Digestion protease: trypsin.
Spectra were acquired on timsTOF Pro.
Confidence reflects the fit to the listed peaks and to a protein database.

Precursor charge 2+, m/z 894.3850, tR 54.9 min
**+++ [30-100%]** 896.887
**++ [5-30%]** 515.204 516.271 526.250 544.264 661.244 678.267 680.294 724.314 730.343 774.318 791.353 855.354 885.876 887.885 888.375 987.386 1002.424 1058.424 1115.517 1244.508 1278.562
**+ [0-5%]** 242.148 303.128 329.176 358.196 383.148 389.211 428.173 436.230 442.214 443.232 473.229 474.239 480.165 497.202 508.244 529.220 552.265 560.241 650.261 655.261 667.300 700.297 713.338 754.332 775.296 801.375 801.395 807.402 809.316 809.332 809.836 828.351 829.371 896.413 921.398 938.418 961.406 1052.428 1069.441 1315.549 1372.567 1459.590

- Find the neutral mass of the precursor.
  Subtract 1.00728 from the m/z and multiply the result by 2: 1786.755 Da.

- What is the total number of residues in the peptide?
  Residues: 16.

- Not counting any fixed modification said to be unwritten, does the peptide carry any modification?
  Yes. To be listed: carbamidomethylation on C10.

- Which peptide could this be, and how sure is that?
  1. GLASSGAWAC[Carbamidomethyl]FDEFNR (0.99)

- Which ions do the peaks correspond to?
    242.148 b(3)
  303.128 int. ASSG
  329.176 b(4)
  436.230 y(3)
  473.229 b(6)
  516.271 a(7)
  526.250 b(7)-18
  544.264 b(7)
  678.267 y(11)-17(2+)
  680.294 y(5)
  730.343 b(8)
  801.395 b(9)
  809.332 y(14)(2+)
  809.836 y(14)(2+) 13C
  885.876 precursor-17(2+)
  961.406 b(10)
  987.386 y(7)
  1058.424 y(8)
  1244.508 y(9)
  1315.549 y(10)
  1372.567 y(11)
  1459.590 y(12)

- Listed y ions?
  y3, y5, y7, y8, y9, y10, y11, y12 and y14.

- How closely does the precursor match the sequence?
  Theoretical m/z = 894.3939, thus error = -10.0 ppm.

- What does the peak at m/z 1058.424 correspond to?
  For m/z 1058.424, the assignment is y(8): the last 8 residues (ACFDEFNR), charge 1+.